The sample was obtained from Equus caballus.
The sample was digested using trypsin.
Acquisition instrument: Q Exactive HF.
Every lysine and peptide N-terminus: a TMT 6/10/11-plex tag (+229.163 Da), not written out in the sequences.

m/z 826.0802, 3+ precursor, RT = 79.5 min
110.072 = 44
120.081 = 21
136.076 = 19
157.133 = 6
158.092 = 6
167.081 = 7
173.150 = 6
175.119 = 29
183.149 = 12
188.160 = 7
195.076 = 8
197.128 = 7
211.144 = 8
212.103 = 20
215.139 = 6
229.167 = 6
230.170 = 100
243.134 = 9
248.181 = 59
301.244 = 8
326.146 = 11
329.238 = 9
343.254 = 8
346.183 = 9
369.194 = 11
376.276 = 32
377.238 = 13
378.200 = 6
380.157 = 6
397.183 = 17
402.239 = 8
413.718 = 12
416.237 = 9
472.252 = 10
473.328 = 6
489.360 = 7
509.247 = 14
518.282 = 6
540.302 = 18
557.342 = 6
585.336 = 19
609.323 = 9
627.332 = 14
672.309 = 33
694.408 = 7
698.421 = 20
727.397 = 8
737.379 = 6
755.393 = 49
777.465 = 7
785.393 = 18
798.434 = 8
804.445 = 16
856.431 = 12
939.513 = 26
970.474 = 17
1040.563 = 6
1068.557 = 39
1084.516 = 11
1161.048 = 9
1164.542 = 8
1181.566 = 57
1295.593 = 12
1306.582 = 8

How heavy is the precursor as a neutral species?
A neutral mass of 2475.219 Da follows from (m/z − 1.00728) × 3.

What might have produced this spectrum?
FYSQAIELNPNNAIYYGNR, probability 0.99

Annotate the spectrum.
cleaved tag	230.170
y10	1181.566
b4	755.393
b7	1068.557
y5	672.309
y1	175.119
b6	939.513
Imm-F	120.081
internal NP	212.103
Imm-Y	136.076
y6	785.393
b2	540.302
y8	970.474
internal PNNA	397.183
y4	509.247
b3	627.332
b1	377.238
y7	856.431
y9	1084.516
internal NPN	326.146
b3-H2O	609.323
y3	346.183
internal IE	243.134
a4	727.397
y10-NH3	1164.542
internal IE-CO	215.139
y1-NH3	158.092
b4-H2O	737.379
a7	1040.563

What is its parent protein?
Serine/threonine-protein phosphatase (PPP5C, F6RXJ7), residues 50 to 68 (not unique: other genes encoding it, 1).